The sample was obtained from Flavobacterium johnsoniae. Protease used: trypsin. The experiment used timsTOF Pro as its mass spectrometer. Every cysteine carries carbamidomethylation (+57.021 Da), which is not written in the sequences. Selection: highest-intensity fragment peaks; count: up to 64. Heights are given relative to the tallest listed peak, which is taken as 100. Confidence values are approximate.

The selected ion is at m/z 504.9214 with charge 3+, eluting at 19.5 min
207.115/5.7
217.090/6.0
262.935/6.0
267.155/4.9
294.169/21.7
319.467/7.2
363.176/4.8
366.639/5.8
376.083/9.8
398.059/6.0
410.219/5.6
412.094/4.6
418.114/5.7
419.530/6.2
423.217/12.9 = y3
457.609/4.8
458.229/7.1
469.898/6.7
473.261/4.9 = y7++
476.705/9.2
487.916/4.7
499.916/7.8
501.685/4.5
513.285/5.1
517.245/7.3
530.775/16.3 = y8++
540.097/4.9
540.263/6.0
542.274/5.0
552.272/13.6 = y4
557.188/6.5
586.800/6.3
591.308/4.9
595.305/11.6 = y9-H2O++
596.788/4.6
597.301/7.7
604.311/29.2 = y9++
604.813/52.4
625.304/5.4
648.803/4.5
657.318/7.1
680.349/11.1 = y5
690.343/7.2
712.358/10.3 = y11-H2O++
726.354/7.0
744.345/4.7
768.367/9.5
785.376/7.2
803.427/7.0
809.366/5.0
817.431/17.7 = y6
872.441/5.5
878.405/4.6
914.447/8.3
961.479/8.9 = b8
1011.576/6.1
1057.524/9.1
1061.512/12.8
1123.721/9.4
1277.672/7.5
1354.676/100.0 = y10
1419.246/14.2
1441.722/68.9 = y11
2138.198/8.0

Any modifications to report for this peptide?
No, none to report.

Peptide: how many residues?
12 residues in total.

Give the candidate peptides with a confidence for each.
ASFFDKHKEEFK (prob. 99%)

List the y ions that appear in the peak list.
y3, y4, y5, y6, y7, y8, y9, y10 and y11.